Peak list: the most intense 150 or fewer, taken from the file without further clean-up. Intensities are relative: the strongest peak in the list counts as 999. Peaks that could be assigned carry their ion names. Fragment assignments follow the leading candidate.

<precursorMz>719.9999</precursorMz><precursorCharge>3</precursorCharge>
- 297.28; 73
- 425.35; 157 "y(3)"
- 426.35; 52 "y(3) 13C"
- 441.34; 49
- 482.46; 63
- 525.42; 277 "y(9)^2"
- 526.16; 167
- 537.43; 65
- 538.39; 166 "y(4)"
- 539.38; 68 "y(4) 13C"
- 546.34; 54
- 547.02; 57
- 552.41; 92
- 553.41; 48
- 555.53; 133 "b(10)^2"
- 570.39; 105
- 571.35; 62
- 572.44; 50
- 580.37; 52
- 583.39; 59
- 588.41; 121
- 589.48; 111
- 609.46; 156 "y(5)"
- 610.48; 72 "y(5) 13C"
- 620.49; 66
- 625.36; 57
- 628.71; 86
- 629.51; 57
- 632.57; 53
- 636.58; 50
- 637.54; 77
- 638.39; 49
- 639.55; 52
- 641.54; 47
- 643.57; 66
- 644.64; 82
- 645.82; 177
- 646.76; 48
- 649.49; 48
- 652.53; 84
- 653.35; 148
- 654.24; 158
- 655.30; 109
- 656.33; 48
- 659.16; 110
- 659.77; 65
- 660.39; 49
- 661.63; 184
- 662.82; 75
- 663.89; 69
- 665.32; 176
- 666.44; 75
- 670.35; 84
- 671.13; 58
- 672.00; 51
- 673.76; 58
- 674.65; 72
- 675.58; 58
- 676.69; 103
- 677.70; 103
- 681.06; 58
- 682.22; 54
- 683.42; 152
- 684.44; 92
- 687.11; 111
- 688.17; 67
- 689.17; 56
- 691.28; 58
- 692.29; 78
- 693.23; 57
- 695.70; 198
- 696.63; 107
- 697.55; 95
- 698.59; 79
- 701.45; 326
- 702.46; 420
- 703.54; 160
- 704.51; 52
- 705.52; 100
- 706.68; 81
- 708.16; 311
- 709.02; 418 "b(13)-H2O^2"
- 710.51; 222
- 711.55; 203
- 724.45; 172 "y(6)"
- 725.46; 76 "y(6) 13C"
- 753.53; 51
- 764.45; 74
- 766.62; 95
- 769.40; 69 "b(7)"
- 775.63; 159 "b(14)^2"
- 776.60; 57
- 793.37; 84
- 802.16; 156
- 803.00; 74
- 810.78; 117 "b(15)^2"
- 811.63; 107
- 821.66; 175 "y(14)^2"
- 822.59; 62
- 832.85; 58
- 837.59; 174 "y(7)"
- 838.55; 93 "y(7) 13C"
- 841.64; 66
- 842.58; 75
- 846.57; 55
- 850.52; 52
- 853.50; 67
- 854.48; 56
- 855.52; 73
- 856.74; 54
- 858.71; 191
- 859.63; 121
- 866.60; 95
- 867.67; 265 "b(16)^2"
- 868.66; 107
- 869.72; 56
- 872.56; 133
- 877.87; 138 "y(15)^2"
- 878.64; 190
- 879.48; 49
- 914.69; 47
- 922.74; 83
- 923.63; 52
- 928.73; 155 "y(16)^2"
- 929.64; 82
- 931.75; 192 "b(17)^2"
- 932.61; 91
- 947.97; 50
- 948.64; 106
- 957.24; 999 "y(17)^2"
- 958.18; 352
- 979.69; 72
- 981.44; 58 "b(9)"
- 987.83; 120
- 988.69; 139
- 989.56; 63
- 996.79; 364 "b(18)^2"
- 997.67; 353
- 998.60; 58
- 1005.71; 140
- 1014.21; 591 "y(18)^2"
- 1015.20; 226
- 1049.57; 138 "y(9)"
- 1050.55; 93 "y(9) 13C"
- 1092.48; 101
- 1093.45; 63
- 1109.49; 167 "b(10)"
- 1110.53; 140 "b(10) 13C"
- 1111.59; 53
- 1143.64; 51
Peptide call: MNGTLDHPDQPDLDAIKMF
Probability: 0.99
Modifications: none
Chemical formula: C93H144N24O31S2
Calculated mass: 2156.9871 Da
Precursor mass error: -4.3 ppm
Share of listed intensity explained: 33%
Bonds covered: 15 of 18
Protein's organism: Homo sapiens
Precursor neutral mass: 2156.978 Da
Residues the ladder does not order: D6-H7, P8-D9, P11-D12

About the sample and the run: The sample was obtained from Homo sapiens. The protease here was chymotrypsin. Spectra were recorded on Orbitrap Fusion Lumos using CID fragmentation. Fragment tolerance: 0.5 m/z.